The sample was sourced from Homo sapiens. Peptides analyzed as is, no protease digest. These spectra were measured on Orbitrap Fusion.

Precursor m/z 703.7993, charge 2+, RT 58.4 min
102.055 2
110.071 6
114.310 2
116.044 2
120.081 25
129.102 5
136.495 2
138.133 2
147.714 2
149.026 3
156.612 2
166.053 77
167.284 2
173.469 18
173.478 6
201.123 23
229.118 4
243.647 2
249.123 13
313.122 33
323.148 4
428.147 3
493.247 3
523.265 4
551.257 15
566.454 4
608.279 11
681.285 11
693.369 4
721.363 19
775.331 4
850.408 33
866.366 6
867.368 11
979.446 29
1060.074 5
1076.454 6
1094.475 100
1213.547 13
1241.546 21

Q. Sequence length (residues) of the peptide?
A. 12 amino acid residues.

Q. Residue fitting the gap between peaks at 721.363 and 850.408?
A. The match is glutamate (E): gap 129.045, residue mass 129.043.

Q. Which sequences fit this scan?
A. DLGQHGLEEDFM[+15.9949] (confidence 99%)

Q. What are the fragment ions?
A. 102.055 = imm. E; 110.071 = imm. H; 120.081 = imm. F; 166.053 = y1; 201.123 = a2; 229.118 = b2; 249.123 = y2-CH4SO; 313.122 = y2; 323.148 = int GQH; 428.147 = y3; 523.265 = a5; 551.257 = b5; 608.279 = b6; 693.369 = a7; 721.363 = b7; 850.408 = b8; 979.446 = b9; 1094.475 = b10; 1213.547 = a11; 1241.546 = b11

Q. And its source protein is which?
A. Serglycin (SRGN, P10124), residues 146 to 157.

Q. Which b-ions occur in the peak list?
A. b2, b5, b6, b7, b8, b9, b10 and b11.

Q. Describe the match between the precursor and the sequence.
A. The error is +1.5 ppm relative to the theoretical m/z of 703.7983.